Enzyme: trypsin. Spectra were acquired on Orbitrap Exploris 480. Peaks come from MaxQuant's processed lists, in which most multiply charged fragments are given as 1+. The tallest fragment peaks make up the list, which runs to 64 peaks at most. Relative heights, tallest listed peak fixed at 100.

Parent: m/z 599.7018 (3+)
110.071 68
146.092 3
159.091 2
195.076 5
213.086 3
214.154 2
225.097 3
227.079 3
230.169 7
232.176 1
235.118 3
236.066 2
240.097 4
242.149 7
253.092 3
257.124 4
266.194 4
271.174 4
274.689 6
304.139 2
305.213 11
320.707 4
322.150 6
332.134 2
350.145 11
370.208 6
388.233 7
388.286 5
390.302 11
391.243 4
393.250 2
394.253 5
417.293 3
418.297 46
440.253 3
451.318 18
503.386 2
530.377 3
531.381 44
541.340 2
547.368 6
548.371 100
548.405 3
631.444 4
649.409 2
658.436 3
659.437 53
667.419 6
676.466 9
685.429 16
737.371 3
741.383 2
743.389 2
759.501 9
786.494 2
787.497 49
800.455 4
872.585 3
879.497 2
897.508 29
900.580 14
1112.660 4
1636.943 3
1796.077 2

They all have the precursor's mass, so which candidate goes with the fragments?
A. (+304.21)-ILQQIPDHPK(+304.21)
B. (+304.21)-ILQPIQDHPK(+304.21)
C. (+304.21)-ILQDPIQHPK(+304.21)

A; (+304.21)-ILQQIPDHPK(+304.21).

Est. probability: 0.99
Peak annotations: y(1) +K(+304.21) = 451.318; y(2) +P = 548.371; y(2)^2 = 274.689; y(3) +H = 685.429; y(4) +D = 800.455; y(5) +P = 897.508; b(1) +(+304.21)-I = 418.297; b(2) +L = 531.381; b(3) +Q = 659.437; b(4) +Q = 787.497; b(5) +I = 900.580; b(7) +PD = 1112.660; y(3)-18 = 667.419; y(5)-18 = 879.497; y(5)-18^2 = 440.253; a(1) = 390.302; a(2) = 503.386; a(3) = 631.444; a(4) = 759.501; a(5) = 872.585; internal PD = 213.086; internal LQ-28 = 214.154; internal DH-28 = 225.097; internal HP = 235.118; internal LQ = 242.149; internal DH = 253.092; internal QQ = 257.124; internal PDH = 350.145; internal LQQ = 370.208; immonium H = 110.071; intact tag = 305.213